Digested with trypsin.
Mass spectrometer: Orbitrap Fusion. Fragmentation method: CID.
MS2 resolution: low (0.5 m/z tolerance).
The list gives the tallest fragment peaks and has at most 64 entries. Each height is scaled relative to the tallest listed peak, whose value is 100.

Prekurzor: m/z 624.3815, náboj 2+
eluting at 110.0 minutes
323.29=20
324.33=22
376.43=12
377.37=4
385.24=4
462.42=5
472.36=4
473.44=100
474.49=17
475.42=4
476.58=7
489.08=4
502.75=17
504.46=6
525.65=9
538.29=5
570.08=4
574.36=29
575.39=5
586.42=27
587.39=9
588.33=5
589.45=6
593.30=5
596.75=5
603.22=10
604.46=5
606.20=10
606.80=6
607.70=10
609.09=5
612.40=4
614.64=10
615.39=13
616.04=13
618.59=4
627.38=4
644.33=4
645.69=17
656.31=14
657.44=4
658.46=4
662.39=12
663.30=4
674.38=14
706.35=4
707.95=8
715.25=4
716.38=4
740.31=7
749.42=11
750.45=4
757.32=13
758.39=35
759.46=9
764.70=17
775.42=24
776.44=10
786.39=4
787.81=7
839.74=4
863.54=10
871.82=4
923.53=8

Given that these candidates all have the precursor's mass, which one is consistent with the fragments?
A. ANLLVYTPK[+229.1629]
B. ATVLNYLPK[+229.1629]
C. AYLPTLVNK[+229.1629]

ATVLNYLPK[+229.1629], labeled B. Per candidate, the matched b and y ions number 6 for A, 10 for B and 3 for C.

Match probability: 99%
Interpreted peaks: y2 473.44, b7-NH3 758.39, y3 586.42, b7 775.42, y2 M+1 474.49, prec-H2O^2 615.39, y1 376.43, b6 662.39, y4 749.42, b7 M+1 776.44, y5 863.54, b7-NH3 M+1 759.46, y3 M+1 587.39, b6 M+1 663.30, b6-H2O 644.33, y4 M+1 750.45, b4 385.24, y1 M+1 377.37